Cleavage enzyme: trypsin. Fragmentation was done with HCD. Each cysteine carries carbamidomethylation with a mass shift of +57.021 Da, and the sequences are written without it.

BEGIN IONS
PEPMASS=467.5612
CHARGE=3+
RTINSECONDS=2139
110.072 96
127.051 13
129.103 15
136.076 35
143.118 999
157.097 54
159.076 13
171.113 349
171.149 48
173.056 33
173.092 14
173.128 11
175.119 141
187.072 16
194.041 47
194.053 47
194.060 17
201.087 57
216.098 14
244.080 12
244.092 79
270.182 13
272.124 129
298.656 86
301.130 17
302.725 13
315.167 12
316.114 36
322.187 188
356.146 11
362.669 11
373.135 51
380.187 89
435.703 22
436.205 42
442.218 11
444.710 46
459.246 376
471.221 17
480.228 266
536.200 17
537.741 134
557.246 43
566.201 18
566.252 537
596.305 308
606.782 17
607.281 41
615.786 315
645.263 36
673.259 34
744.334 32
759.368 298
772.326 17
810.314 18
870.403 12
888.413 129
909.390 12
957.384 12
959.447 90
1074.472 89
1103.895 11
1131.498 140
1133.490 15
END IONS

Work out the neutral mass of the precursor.
Applying (m/z − 1.00728) × 3 yields 1399.662 Da.

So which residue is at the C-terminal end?
The residue is arginine (R).

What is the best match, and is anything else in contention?
1. AVVGDAQ[Deamidated]YHHFR, 99%

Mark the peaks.
| m/z | ion |
|---|---|
| 143.118 | a2 |
| 566.252 | y9^2 |
| 459.246 | y3 |
| 171.113 | b2 |
| 615.786 | y10^2 |
| 596.305 | y4 |
| 759.368 | y5 |
| 480.228 | y7^2 |
| 322.187 | y2 |
| 175.119 | y1 |
| 1131.498 | y9 |
| 537.741 | y8^2 |
| 888.413 | y6 |
| 272.124 | int VGD |
| 110.072 | immonium H |
| 959.447 | y7 |
| 380.187 | y5^2 |
| 1074.472 | y8 |
| 298.656 | y4^2 |
| 244.092 | int GDA |
| 201.087 | int AQ[Deamidated] |
| 157.097 | int VG |
| 373.135 | int GDAQ[Deamidated] |
| 444.710 | y6^2 |
| 557.246 | y9-18^2 |
| 316.114 | int DAQ[Deamidated] |
| 136.076 | immonium Y |
| 173.056 | int GD |
| 606.782 | y10-18^2 |
| 301.130 | int YH |
| 187.072 | int DA |
| 129.103 | int VG-28 |
| 173.092 | int AQ[Deamidated]-28 |
| 270.182 | b3 |
| 159.076 | int DA-28 |
| 442.218 | y3-17 |